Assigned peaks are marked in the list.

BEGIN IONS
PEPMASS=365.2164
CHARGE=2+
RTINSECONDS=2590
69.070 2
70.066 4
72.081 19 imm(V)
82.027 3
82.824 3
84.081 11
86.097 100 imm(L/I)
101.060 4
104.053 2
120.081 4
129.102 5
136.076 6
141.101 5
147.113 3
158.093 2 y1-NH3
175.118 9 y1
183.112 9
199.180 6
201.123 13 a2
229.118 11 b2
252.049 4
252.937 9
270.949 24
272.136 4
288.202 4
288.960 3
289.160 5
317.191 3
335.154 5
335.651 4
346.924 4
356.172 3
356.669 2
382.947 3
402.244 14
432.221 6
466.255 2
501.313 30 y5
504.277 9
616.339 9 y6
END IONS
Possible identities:
* IDLGVGR: 75%
* another sequence or form: 25%

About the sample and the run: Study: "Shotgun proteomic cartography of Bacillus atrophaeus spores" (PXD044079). The sample originates from Bacillus atrophaeus ATCC 9372. Sample details: strain: ATCC 9372; material: spores; extract: SDS-PAGE single band, trypsin digest. For digestion, trypsin was used. Spectra from Q Exactive HF.